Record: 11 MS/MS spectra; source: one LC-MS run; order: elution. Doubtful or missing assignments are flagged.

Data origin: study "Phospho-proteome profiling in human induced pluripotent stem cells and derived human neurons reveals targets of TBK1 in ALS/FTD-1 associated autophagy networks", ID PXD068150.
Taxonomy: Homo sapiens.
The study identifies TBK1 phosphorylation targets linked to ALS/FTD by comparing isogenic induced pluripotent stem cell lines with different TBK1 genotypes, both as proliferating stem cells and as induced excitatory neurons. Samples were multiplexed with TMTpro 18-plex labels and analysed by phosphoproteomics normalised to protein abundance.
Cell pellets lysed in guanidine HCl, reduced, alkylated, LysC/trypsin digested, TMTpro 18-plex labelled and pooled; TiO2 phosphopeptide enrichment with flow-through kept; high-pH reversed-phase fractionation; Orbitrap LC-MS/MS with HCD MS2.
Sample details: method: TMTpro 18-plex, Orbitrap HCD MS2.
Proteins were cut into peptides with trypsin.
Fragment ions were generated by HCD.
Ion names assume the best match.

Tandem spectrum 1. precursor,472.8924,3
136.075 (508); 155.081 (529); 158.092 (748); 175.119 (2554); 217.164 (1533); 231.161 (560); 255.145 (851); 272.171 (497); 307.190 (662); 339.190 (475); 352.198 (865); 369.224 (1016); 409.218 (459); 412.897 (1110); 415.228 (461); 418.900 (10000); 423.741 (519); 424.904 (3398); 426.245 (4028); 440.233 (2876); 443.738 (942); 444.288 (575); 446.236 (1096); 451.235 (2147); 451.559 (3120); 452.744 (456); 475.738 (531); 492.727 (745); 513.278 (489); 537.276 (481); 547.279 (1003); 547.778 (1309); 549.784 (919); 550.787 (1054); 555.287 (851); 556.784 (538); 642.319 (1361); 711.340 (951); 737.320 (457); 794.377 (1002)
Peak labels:
m/z 175.119: y1 +R
m/z 272.171: y2 +P
m/z 369.224: y3 +P
m/z 426.245: y4 +G
m/z 555.287: y5 +E
m/z 642.319: y6 +S
m/z 231.161: b1++ +(+304.21)-R
m/z 158.092: y1-NH3
m/z 255.145: y2-NH3
m/z 352.198: y3-NH3
m/z 409.218: y4-NH3
m/z 537.276: y5-H2O
m/z 711.340: y7-H3PO4
m/z 339.190: b3-H3PO4++
m/z 475.738: b6-H3PO4++
m/z 440.233: precursor-H3PO4+++
m/z 451.559: precursor-CH4SO+++
Putative peptide: (+304.21)-RM(+15.99)S(+79.97)SEGPPR
Match probability: 0.99
Chemical formula: C48[13C]7H95N16[15N]2O21PS; Stretches of unproven order: M2-S3

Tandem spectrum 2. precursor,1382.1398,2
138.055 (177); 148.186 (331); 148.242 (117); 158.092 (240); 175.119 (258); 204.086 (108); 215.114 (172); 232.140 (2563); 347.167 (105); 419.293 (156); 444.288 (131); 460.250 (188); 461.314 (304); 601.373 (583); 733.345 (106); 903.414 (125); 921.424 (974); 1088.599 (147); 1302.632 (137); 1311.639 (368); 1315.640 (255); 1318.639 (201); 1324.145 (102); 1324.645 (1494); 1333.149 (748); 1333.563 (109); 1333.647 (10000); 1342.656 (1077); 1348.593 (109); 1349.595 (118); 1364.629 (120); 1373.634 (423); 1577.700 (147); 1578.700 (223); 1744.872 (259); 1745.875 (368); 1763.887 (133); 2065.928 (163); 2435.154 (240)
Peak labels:
m/z 175.119: y1 +R
m/z 232.140: y2 +G
m/z 347.167: y3 +D
m/z 460.250: y4 +L
m/z 733.345: y7 +GSE
m/z 921.424: y9 +TS
m/z 1348.593: y14
m/z 1577.700: y17 +GAT
m/z 461.314: b1 +(+304.21)-R
m/z 158.092: y1-NH3
m/z 215.114: y2-NH3
m/z 903.414: y9-H2O
m/z 601.373: b3-H3PO4
m/z 1088.599: b8-H3PO4
m/z 1744.872: b16-H3PO4
m/z 1333.149: precursor-H3PO4++
m/z 1373.634: precursor-NH3++
m/z 1349.595: y14 M+1
m/z 1578.700: y17 M+1
m/z 1745.875: b16-H3PO4 M+1
Putative peptide: (+304.21)-RAS(+79.97)GLSTEGATGPSADTSGSELDGR
Match probability: 0.75
Could also be: (+304.21)-RASGLS(+79.97)TEGATGPSADTSGSELDGR [0.10]
The doubt is over which residue is modified.

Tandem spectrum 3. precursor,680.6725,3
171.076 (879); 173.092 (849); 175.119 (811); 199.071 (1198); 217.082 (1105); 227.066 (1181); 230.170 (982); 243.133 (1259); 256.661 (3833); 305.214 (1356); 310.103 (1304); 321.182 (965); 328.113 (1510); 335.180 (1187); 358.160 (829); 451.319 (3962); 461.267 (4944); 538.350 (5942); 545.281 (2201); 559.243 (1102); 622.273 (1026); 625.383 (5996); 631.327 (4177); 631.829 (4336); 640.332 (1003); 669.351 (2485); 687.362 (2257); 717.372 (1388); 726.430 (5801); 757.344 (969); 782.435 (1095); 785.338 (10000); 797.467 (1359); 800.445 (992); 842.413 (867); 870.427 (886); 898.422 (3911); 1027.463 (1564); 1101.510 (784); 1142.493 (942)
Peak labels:
m/z 451.319: y1 +K(+304.21)
m/z 538.350: y2 +S
m/z 625.383: y3 +S
m/z 726.430: y4 +T
m/z 797.467: y5 +A
m/z 559.243: b2 +(+304.21)-SS(+79.97)
m/z 785.338: b4 +PE
m/z 898.422: b5 +L
m/z 1027.463: b6 +E
m/z 1142.493: b7 +D
m/z 461.267: b2-H3PO4
m/z 687.362: b4-H3PO4
m/z 800.445: b5-H3PO4
m/z 757.344: a4
m/z 870.427: a5
m/z 173.092: int TA
m/z 199.071: int DT-H2O
m/z 217.082: int DT
m/z 243.133: int EL
m/z 358.160: int LED
m/z 305.214: tag ion
Putative peptide: (+304.21)-SS(+79.97)PELEDTATSSK(+304.21)
Match probability: 0.85
Could also be: (+304.21)-S(+79.97)SPELEDTATSSK(+304.21) [0.15]
The doubt is over which residue is modified.
Chemical formula: C70[13C]14H141N16[15N]4O35P; Stretches of unproven order: S1-S2, P3-E4

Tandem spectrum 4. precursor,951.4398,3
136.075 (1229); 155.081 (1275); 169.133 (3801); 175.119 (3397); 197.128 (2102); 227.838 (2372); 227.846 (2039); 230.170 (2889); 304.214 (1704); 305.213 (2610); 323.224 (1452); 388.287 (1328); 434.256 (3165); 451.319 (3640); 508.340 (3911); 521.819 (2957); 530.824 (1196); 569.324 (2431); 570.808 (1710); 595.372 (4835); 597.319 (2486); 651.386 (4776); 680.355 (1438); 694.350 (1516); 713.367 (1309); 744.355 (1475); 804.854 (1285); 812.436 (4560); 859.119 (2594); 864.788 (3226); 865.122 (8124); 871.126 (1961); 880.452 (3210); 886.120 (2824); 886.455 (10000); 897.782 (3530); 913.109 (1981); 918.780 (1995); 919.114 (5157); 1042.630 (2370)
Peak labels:
m/z 175.119: y1 +R
m/z 304.214: y2++ +K(+304.21)
m/z 434.256: b1 +(+304.21)-E
m/z 597.319: b2 +Y
m/z 744.355: b3 +M(+15.99)
m/z 570.808: y7-H3PO4++
m/z 680.355: b3-CH4SO
m/z 569.324: a2
m/z 918.780: precursor-H3PO4+++
m/z 136.075: immonium Y
m/z 305.213: tag ion
m/z 919.114: precursor-H3PO4+++ M+1
Putative peptide: (+304.21)-EYM(+15.99)EQQEINEPS(+79.97)LS(+79.97)SK(+304.21)R
Match probability: 0.35
Could also be: (+304.21)-EYM(+15.99)EQQEINEPS(+79.97)LSS(+79.97)K(+304.21)R [0.30]; (+304.21)-EYM(+15.99)EQQEINEPSLS(+79.97)S(+79.97)K(+304.21)R [0.25]
The doubt is over which residue is modified.

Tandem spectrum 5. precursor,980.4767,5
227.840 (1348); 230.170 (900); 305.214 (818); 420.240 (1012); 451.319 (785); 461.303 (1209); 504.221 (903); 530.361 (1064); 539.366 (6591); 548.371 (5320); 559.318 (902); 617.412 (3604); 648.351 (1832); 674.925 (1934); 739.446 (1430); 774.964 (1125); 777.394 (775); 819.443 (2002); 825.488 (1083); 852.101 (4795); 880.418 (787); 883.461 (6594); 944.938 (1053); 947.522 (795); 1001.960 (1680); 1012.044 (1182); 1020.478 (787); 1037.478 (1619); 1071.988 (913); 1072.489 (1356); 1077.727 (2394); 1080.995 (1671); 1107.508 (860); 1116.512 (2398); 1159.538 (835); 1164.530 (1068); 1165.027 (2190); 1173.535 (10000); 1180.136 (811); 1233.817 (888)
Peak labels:
m/z 451.319: y1 +K(+304.21)
m/z 548.371: y2 +P
m/z 1077.727: y4 +PK(+304.21)
m/z 539.366: y4++
m/z 1233.817: y6 +GV
m/z 617.412: y6++
m/z 420.240: b1 +(+304.21)-D
m/z 648.351: b3 +LD
m/z 777.394: b4 +E
m/z 1020.478: b6 +NE
m/z 880.418: b12++
m/z 944.938: b13++ +E
m/z 1001.960: b14++ +N
m/z 1037.478: b15++ +A
m/z 1080.995: b16++ +S
m/z 1116.512: b17++ +A
m/z 1173.535: b18++ +N
m/z 530.361: y2-H2O
m/z 1071.988: b16-H2O++
m/z 1072.489: b16-NH3++
m/z 1107.508: b17-H2O++
m/z 1164.530: b18-H2O++
m/z 1165.027: b18-NH3++
m/z 305.214: tag ion
Putative peptide: (+304.21)-DLDENEVERPEEENASANPPS(+79.97)GIEDETAENGVPK(+304.21)PK(+304.21)
Match probability: 0.55
Could also be: (+304.21)-DLDENEVERPEEENASANPPSGIEDET(+79.97)AENGVPK(+304.21)PK(+304.21) [0.30]
The doubt is over which residue is modified.

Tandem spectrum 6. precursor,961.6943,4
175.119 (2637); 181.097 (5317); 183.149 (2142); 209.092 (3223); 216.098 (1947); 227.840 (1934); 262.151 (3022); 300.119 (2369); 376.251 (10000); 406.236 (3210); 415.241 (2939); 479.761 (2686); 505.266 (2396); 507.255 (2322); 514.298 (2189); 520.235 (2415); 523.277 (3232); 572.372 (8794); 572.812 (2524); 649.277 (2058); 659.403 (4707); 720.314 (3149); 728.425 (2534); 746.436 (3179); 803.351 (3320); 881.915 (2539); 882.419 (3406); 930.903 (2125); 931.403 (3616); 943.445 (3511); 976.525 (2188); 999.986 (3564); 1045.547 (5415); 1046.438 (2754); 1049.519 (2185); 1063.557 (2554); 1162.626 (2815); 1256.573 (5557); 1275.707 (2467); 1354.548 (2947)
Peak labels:
m/z 175.119: y1 +R
m/z 262.151: y2 +S
m/z 520.235: y4 +EE
m/z 649.277: y5 +E
m/z 720.314: y6 +A
m/z 1354.548: y11
m/z 930.903: y16++
m/z 376.251: b1 +(+304.21)-A
m/z 572.372: b3 +PV
m/z 659.403: b4 +S
m/z 746.436: b5 +S
m/z 976.525: b7 +TE
m/z 1063.557: b8 +S
m/z 1162.626: b9 +V
m/z 1275.707: b10 +I
m/z 803.351: y7-H3PO4
m/z 1046.438: y9-H3PO4
m/z 1256.573: y11-H3PO4
m/z 881.915: y16-H3PO4++
m/z 728.425: b5-H2O
m/z 1045.547: b8-H2O
m/z 216.098: int QS
m/z 507.255: int PPPSQ
m/z 882.419: y16-H3PO4++ M+1
m/z 931.403: y16++ M+1
Putative peptide: (+304.21)-APVSSTESVIQSNT(+79.97)PTPPPSQPLNET(+79.97)AEEESR
Match probability: 0.40
Could also be: (+304.21)-APVSSTESVIQSNTPT(+79.97)PPPSQPLNET(+79.97)AEEESR [0.35]; (+304.21)-APVSSTESVIQS(+79.97)NTPTPPPSQPLNET(+79.97)AEEESR [0.20]
The doubt is over which residue is modified.

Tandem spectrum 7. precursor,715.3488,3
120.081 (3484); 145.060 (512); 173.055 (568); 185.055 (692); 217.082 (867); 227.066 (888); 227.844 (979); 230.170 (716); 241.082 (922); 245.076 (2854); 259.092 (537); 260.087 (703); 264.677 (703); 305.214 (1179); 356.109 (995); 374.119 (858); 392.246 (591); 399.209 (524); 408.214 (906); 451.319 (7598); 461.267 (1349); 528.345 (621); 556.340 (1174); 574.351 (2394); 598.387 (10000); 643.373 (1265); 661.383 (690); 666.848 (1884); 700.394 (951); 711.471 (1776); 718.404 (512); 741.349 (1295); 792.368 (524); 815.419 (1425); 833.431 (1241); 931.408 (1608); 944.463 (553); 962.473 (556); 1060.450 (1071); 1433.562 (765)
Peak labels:
m/z 451.319: y1 +K(+304.21)
m/z 598.387: y2 +F
m/z 711.471: y3 +L
m/z 392.246: b1 +(+304.21)-S
m/z 931.408: b6
m/z 1060.450: b7 +E
m/z 1433.562: b10 +EDE
m/z 461.267: b2-H3PO4
m/z 574.351: b3-H3PO4
m/z 661.383: b4-H3PO4
m/z 741.349: b4-H2O
m/z 718.404: b5-H3PO4
m/z 833.431: b6-H3PO4
m/z 962.473: b7-H3PO4
m/z 145.060: int SG
m/z 173.055: int GD
m/z 217.082: int DE-CO
m/z 227.066: int DE-H2O
m/z 241.082: int EE-H2O
m/z 245.076: int DE
m/z 259.092: int EE
m/z 260.087: int SGD
m/z 356.109: int DEE-H2O
m/z 374.119: int DEE
m/z 120.081: immonium F
m/z 305.214: tag ion
Putative peptide: (+304.21)-SS(+79.97)LSGDEEDELFK(+304.21)
Match probability: 0.95
Chemical formula: C77[13C]14H145N16[15N]4O36P; Stretches of unproven order: S2-D6, E8-E10

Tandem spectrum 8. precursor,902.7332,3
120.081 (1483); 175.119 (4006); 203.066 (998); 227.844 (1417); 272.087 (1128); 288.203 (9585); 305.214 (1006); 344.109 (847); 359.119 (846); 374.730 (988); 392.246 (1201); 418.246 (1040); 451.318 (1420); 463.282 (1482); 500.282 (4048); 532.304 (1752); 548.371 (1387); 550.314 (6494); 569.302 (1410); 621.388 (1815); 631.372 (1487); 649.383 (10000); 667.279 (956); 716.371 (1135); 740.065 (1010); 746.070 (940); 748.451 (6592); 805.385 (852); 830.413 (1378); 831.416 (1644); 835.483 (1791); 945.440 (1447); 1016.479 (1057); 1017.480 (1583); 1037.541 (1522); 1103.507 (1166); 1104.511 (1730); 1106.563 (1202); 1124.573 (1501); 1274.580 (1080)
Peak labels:
m/z 175.119: y1 +R
m/z 288.203: y2 +L
m/z 500.282: y4 +PD
m/z 667.279: y5 +S(+79.97)
m/z 392.246: b1 +(+304.21)-S
m/z 463.282: b2 +A
m/z 550.314: b3 +S
m/z 649.383: b4 +V
m/z 748.451: b5 +V
m/z 835.483: b6 +S
m/z 1037.541: b8 +SD
m/z 1124.573: b9 +S
m/z 569.302: y5-H3PO4
m/z 716.371: y6-H3PO4
m/z 830.413: y7-H3PO4
m/z 945.440: y8-H3PO4
m/z 1016.479: y9-H3PO4
m/z 1103.507: y10-H3PO4
m/z 532.304: b3-H2O
m/z 631.372: b4-H2O
m/z 1106.563: b9-H2O
m/z 621.388: a4
m/z 203.066: int SD
m/z 120.081: immonium F
m/z 305.214: tag ion
Putative peptide: (+304.21)-SASVVSSDSIS(+79.97)TSADNFS(+79.97)PDLR
Match probability: 0.65
Could also be: (+304.21)-SASVVSSDSIST(+79.97)SADNFS(+79.97)PDLR [0.30]
The doubt is over which residue is modified.

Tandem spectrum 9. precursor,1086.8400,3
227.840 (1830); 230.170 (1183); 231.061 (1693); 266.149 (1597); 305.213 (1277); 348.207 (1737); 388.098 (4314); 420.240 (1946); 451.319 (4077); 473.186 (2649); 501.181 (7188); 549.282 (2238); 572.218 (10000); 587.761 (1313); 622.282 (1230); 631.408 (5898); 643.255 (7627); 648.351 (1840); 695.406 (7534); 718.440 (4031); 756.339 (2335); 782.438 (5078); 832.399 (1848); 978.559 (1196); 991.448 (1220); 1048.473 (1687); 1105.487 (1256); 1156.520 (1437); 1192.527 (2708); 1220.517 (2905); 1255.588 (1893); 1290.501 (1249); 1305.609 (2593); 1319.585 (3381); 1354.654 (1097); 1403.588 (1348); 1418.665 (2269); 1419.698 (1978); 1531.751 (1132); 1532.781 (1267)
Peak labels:
m/z 451.319: y1 +K(+304.21)
m/z 695.406: y3 +PM(+15.99)
m/z 348.207: y3++
m/z 782.438: y4 +S
m/z 978.559: y6 +PV
m/z 420.240: b1 +(+304.21)-D
m/z 549.282: b2 +E
m/z 648.351: b3 +V
m/z 1290.501: b9
m/z 1403.588: b10 +I
m/z 631.408: y3-CH4SO
m/z 718.440: y4-CH4SO
m/z 622.282: y8-NH3++
m/z 832.399: b5-H3PO4
m/z 1048.473: b7-H3PO4
m/z 1192.527: b9-H3PO4
m/z 1305.609: b10-H3PO4
m/z 305.213: tag ion
Putative peptide: (+304.21)-DEVS(+79.97)DTDSGIILQSGPDS(+79.97)PVSPM(+15.99)K(+304.21)
Match probability: 0.65
Could also be: (+304.21)-DEVS(+79.97)DTDSGIILQS(+79.97)GPDSPVSPM(+15.99)K(+304.21) [0.15]; (+304.21)-DEVSDT(+79.97)DSGIILQSGPDS(+79.97)PVSPM(+15.99)K(+304.21) [0.10]
The doubt is over which residue is modified.

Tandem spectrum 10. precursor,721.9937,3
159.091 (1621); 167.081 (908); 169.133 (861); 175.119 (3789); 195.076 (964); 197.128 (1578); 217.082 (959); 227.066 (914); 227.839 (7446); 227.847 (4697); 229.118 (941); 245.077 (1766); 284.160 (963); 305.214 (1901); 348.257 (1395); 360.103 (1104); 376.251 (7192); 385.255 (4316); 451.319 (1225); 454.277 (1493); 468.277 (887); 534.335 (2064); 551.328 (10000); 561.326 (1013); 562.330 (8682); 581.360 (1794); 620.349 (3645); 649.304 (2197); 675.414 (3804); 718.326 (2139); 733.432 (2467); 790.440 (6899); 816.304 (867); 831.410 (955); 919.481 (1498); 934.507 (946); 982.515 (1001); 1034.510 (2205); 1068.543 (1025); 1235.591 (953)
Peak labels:
m/z 175.119: y1 +R
m/z 385.255: y3 +PL
m/z 649.304: y5 +PS(+79.97)
m/z 816.304: y6 +S(+79.97)
m/z 376.251: b1 +(+304.21)-A
m/z 562.330: b2 +W
m/z 675.414: b3 +L
m/z 790.440: b4 +D
m/z 919.481: b5 +E
m/z 1034.510: b6 +D
m/z 1235.591: b8 +SN
m/z 454.277: y4-H3PO4
m/z 551.328: y5-H3PO4
m/z 718.326: y6-H3PO4
m/z 831.410: y7-H3PO4
m/z 348.257: a1
m/z 534.335: a2
m/z 217.082: int DE-CO
m/z 227.066: int DE-H2O
m/z 229.118: int LD
m/z 245.077: int DE
m/z 360.103: int DED
m/z 159.091: immonium W
m/z 305.214: tag ion
Putative peptide: (+304.21)-AWLDEDSNLS(+79.97)PS(+79.97)PLR
Match probability: 0.99
Chemical formula: C82[13C]7H141N21[15N]2O35P2; Stretches of unproven order: S7-N8, P11-S12, P13-L14

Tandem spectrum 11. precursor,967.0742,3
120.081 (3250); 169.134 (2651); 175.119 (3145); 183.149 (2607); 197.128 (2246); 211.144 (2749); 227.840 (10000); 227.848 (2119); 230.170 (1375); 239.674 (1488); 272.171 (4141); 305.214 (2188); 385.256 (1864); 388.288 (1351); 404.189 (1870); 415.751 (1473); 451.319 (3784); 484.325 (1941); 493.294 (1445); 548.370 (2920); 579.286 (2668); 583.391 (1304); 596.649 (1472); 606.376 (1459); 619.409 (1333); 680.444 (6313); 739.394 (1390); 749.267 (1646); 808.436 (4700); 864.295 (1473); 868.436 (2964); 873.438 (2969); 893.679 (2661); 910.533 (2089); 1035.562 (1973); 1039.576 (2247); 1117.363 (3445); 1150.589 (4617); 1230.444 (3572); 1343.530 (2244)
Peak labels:
m/z 175.119: y1 +R
m/z 404.189: y3 +ND
m/z 749.267: y6 +DDD
m/z 864.295: y7 +D
m/z 493.294: b2 +(+304.21)-TS
m/z 606.376: b3 +L
m/z 808.436: b5 +SD
m/z 1035.562: b7 +LN
m/z 1150.589: b8 +D
m/z 305.214: tag ion
Putative peptide: (+304.21)-TSLSDLNDPIILS(+79.97)S(+79.97)DDDDDNDR
Match probability: 0.90
Chemical formula: C105[13C]7H182N28[15N]2O55P2; Stretches of unproven order: T1-S2, S4-D5, L6-N7, P9-D15, N20-D21